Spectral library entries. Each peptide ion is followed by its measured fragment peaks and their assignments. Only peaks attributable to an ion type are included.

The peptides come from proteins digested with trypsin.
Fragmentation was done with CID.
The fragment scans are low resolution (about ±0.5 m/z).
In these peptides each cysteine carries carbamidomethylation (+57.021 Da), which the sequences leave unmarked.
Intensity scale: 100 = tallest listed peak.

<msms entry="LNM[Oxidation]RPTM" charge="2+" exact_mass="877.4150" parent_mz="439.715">
<mz>149.97 228.04 326.27 347.88 357.01 365.20 375.10 383.21 504.07 505.11 531.08 651.07 652.04 729.18 730.11 765.14 766.11</mz>
<abundance>17 45 18 33 10 87 16 62 42 11 27 100 42 32 13 32 21</abundance>
<label>"y1" "b2" "y5++" "y3" "b3-H2O" "b6++" "b3" "y6++" "y4" "y4 iso1" "b4" "y5" "y5 iso1" "b6" "b6 iso1" "y6" "y6 iso1"</label>
</msms>
Reliability: strong, 95%

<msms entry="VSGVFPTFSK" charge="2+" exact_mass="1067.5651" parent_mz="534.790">
<mz>187.08 226.01 244.06 315.12 343.07 363.15 441.73 462.10 485.20 490.10 491.09 525.58 579.15 580.07 726.14 727.18 882.19 883.18 969.22</mz>
<abundance>13 9 13 38 34 9 4 7 10 31 9 29 41 13 100 46 45 23 10</abundance>
<label>"b2" "b3-H2O" "b3" "a4" "b4" "y3-H2O" "y8++" "a5" "y9++" "b5" "b5 iso1" "parent-H2O++" "y5" "y5 iso1" "y6" "y6 iso1" "y8" "y8 iso1" "y9"</label>
</msms>
Reliability: very strong, 99%